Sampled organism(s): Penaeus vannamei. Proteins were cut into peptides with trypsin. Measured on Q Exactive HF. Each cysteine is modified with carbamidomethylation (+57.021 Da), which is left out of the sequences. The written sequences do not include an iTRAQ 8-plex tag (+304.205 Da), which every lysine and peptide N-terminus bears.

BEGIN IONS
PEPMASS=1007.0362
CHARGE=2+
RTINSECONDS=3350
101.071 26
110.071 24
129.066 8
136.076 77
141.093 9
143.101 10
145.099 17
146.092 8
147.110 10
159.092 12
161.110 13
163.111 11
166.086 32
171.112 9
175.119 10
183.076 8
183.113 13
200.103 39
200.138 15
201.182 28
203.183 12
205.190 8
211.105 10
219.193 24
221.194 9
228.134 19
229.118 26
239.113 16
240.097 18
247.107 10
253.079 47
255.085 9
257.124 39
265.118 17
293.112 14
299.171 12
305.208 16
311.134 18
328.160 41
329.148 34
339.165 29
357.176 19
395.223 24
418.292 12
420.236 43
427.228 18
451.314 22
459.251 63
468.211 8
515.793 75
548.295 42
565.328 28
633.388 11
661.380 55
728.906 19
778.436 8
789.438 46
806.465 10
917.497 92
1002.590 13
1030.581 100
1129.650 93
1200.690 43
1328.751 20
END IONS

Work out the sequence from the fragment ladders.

Precursor m/z 1007.0362, charge 2+, neutral mass 2012.058 Da.

b ions in order from the N-terminus, measured from a proton (1.007):
b1 420.236: +419.229 = D with the terminal +304.21
b2 548.295: +128.059 = Q
b3 661.380: +113.085 = L/I
b4 789.438: +128.058 = Q
b5 917.497: +128.059 = Q
b6 1030.581: +113.084 = L/I
b7 1129.650: +99.069 = V
b8 1200.690: +71.040 = A
b9 1328.751: +128.061 = Q
From the final b ion to the whole peptide (MH+ minus water): 666.30 = a gap, not read here

These steps get as far as DQLQQLVAQ<666.30>, leaving the gaps open. Mass does not tell L from I, so L stands for either.

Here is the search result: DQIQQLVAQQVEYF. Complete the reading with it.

QVEYF weighs 666.301, for the gap of 666.30.
Its calculated mass is 2012.052 Da, and the precursor gives 2012.058.

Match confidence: 99%
Peaks accounted for: 1030.58: b6; 1129.65: b7; 917.50: b5; 136.08: imm. Y; 661.38: b3; 789.44: b4; 1200.69: b8; 420.24: b1; 548.30: b2; 328.16: int. AQQ; 257.12: int. QQ; 200.10: int. AQ; 329.15: y2; 166.09: y1; 339.17: int. QVE-H2O; 101.07: imm. Q; 229.12: int. VE; 1328.75: b9; 357.18: int. QVE; 228.13: int. QV; 427.23: int. VAQQ; 265.12: int. EY-CO; 200.14: int. QV-CO; 293.11: int. EY; 1002.59: a6; 299.17: int. VAQ; 633.39: a3; 211.11: int. VE-H2O; 171.11: int. VA